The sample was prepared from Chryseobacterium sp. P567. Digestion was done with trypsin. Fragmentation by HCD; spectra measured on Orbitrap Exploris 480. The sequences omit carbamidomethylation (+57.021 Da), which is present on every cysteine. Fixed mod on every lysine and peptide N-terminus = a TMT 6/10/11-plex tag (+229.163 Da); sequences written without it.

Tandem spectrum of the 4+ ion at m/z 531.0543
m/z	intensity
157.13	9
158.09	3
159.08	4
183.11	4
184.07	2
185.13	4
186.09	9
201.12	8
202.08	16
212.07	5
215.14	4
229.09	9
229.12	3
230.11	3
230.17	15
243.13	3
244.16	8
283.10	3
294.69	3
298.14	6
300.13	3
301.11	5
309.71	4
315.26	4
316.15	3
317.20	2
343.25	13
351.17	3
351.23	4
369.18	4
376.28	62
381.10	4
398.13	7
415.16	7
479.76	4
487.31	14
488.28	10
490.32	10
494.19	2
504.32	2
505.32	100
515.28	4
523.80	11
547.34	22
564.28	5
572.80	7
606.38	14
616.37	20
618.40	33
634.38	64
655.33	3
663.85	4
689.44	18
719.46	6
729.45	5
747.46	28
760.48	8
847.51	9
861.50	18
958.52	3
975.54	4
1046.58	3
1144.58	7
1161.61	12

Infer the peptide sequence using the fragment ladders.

In neutral form, the 4+ precursor at m/z 531.0543 has a mass of 2120.188 Da.

Reading from the C-terminal end, the y series starts at water plus a proton (19.018):
y1 376.28: +357.26 = K(+229.16)
y2 505.32: +129.04 = E
y3 618.40: +113.08 = L/I
y4 689.44: +71.04 = A
y5 760.48: +71.04 = A
y6 847.51: +87.03 = S
From the last y ion up to MH+: 1273.69 = an open gap

b ladder (N-terminus first), start = proton (1.007):
b1 343.25: +342.24 = L/I with the terminal +229.16
b2 490.32: +147.07 = F
b3 547.34: +57.02 = G
b4 634.38: +87.04 = S
b5 747.46: +113.08 = L/I
b6 861.50: +114.04 = N
b7 975.54: +114.04 = N
b8 1046.58: +71.04 = A
b9 1161.61: +115.03 = D

Across the two ladders, b 1161.61 to the complement of y 847.51: 113.08 = L/I

Assigned peptide LFGSINNADLSAALEK, theoretical mass 2120.188 Da. The masses do not tell L from I, so that choice is not read from the ladders.

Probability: 99%
What each peak is: 157.13 int(AL-CO), 158.09 int(NA-CO), 159.08 int(SA), 183.11 int(SI-H2O), 185.13 int(AL), 186.09 int(NA), 201.12 int(SI), 215.14 int(LE-CO), 229.09 int(NN), 229.12 int(DL), 230.11 int(SAA), 230.17 intact tag, 243.13 int(LE), 244.16 y2-H2O++, 298.14 int(DLS-H2O), 300.13 int(NNA), 301.11 int(NAD), 309.71 y3++, 315.26 a1, 316.15 int(DLS), 343.25 b1, 376.28 y1, 415.16 int(NNAD), 487.31 y2-H2O, 490.32 b2, 505.32 y2, 547.34 b3, 606.38 a4, 616.37 b4-H2O, 618.40 y3, 634.38 b4, 689.44 y4, 719.46 a5, 729.45 b5-H2O, 747.46 b5, 760.48 y5, 847.51 y6, 861.50 b6, 958.52 b7-NH3, 975.54 b7, 1046.58 b8, 1144.58 b9-NH3, 1161.61 b9